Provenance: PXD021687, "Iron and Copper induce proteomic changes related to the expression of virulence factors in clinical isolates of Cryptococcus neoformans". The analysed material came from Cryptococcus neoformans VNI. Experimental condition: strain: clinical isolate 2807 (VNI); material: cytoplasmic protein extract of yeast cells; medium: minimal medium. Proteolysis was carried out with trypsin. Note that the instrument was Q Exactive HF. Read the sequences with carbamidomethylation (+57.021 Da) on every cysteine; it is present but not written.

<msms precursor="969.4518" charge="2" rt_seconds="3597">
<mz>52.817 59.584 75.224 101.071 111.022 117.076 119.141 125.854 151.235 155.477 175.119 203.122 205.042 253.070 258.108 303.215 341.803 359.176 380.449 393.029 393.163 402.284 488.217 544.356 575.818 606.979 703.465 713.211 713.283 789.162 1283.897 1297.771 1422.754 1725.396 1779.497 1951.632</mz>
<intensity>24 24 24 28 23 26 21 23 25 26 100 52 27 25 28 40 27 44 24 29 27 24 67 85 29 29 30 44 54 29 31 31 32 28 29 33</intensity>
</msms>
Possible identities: {"MVQEAEEFADEDAAVKR": "strong"}
Modified residues: none; Formula: C81H128N22O31S; Precursor mass error: +2.8 ppm; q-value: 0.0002; From protein: Heat shock 70 kDa protein C (CNAG_06443, J9VW24); Organism: Cryptococcus neoformans; Neutral mass: 1936.889 Da; Order not shown by the fragments: M1-Q3, A5-D12
Fragment matches: Imm-Q 101.07; y1 175.12; a2 203.12; internal DAA 258.11; y2 303.22; b3 359.18; y3 402.28; b4 488.22; y5 544.36